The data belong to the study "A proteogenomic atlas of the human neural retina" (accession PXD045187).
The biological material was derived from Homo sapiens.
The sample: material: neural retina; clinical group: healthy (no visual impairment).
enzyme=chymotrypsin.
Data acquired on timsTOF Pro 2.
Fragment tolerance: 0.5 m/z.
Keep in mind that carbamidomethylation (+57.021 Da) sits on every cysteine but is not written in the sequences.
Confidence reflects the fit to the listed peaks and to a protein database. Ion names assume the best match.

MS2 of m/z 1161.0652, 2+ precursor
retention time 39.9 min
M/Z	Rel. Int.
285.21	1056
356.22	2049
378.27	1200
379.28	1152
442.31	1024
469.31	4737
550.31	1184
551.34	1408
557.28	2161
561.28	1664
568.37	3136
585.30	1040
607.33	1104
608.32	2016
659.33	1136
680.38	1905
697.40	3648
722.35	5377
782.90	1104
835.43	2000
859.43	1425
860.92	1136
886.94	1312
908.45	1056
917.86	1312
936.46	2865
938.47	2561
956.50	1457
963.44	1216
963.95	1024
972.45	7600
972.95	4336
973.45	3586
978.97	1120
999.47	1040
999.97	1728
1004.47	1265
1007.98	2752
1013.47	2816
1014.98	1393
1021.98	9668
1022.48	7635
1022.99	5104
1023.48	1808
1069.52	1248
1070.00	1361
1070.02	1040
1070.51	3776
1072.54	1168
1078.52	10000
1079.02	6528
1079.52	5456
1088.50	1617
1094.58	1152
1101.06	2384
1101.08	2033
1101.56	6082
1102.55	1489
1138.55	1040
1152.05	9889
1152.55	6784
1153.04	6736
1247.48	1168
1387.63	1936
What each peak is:
356.22: b3
378.27: y3
469.31: b4
550.31: y5 or b5-H2O
551.34: b5-NH3
568.37: b5
607.33: y6
680.38: b6-NH3
697.40: b6
722.35: y7
835.43: y8
936.46: y9
938.47: b8-H2O
956.50: b8
972.45: b18^2+
1021.98: b19^2+
1078.52: b20^2+
1152.05: parent-H2O^2+
Rank 1: QLNIVEMKDENATLDGGDVLF (very strong, 99%)
Calculated mass: 2320.1257 Da
Mass error: -4.2 ppm
Share of listed intensity explained: 40%
Bonds covered: 12 of 20
Residues the ladder does not order: Q1-N3, M7-K8, D9-A12, G16-D18